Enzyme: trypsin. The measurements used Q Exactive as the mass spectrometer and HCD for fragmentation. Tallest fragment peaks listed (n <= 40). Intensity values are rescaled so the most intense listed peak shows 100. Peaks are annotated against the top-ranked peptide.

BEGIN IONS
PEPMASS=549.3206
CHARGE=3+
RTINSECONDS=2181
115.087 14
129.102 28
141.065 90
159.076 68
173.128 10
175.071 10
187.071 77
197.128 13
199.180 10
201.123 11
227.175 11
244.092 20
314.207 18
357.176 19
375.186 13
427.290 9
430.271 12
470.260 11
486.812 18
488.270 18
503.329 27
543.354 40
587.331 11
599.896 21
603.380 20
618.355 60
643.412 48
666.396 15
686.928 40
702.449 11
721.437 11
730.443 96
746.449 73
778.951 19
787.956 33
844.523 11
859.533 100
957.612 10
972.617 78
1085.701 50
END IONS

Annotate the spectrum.
503.329 -> y4, 618.355 -> y5 +D, 746.449 -> y6 +K, 859.533 -> y7 +I, 430.271 -> y7^2+, 972.617 -> y8 +I, 486.812 -> y8^2+, 1085.701 -> y9 +L, 543.354 -> y9^2+, 599.896 -> y10^2+ +I, 643.412 -> y11^2+ +S, 686.928 -> y12^2+ +S, 730.443 -> y13^2+ +S, 787.956 -> y14^2+ +D, 187.071 -> b2 +AD, 129.102 -> y1-H2O, 721.437 -> y13-H2O^2+, 778.951 -> y14-H2O^2+, 159.076 -> a2, 173.128 -> internal SI-CO, 175.071 -> internal SS, 199.180 -> internal IL-CO, 201.123 -> internal SI, 227.175 -> internal IL, 314.207 -> internal SIL, 375.186 -> internal SSSI, 427.290 -> internal SILI

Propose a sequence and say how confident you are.
1. ADSSSILIIKDVTRK | 99%

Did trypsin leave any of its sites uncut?
2; cleavage was missed after K10 and R14.